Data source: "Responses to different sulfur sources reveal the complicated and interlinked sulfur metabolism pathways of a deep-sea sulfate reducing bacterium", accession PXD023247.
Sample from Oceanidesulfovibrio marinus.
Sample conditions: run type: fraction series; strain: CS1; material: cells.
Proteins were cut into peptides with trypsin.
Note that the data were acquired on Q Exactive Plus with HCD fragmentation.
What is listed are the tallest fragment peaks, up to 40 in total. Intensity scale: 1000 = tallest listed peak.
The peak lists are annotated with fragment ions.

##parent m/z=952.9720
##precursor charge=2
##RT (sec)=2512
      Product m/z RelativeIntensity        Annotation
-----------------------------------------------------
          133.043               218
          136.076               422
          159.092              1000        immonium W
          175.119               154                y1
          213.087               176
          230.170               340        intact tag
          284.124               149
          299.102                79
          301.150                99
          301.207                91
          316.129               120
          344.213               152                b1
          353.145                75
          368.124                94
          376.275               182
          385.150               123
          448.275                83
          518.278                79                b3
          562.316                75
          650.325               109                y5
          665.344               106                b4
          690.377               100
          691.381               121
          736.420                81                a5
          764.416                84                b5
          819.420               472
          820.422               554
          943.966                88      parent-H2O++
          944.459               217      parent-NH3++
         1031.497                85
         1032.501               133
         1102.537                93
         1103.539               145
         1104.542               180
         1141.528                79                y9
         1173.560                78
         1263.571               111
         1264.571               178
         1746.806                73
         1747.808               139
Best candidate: (tmt)-NSSFVFNTETWTSR
Match confidence: 90%
Close rivals: none found
Modified residues: a TMT 6/10/11-plex tag on the N-terminus; Formula: C82[13C]4H126N21[15N]O27; Calculated monoisotopic mass: 1903.9267 Da; Precursor error: +1.4 ppm; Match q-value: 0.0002; Precursor neutral mass: 1903.929 Da; Residues the ladder does not order: F6-E9, T10-S13